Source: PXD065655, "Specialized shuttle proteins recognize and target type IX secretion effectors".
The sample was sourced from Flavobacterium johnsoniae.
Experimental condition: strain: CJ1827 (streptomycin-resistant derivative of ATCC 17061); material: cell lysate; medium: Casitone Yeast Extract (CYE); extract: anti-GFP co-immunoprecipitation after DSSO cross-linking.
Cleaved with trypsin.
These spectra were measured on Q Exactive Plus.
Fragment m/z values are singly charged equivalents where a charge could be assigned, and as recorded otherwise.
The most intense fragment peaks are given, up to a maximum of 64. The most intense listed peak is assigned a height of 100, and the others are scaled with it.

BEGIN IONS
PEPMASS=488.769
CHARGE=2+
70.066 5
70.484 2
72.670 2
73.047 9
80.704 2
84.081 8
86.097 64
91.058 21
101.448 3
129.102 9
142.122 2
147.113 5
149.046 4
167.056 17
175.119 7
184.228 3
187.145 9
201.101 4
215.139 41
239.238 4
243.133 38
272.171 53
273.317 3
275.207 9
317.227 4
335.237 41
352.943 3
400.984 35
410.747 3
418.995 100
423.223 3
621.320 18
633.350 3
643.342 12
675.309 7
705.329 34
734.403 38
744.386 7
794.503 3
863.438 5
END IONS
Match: LEISSGDKK
How sure: very high
Modified residues: none
Share of listed intensity explained: 37%
Stretches of unproven order: S4-D7
Assignments: K-NH3 immonium (84.08), L/I immonium (86.10), y1-H2O (129.10), y1 (147.11), a2 (215.14), b2 (243.13), y2 (275.21), y8-H2O++ (423.22), y6 (621.32), y7 (734.40), y8 (863.44)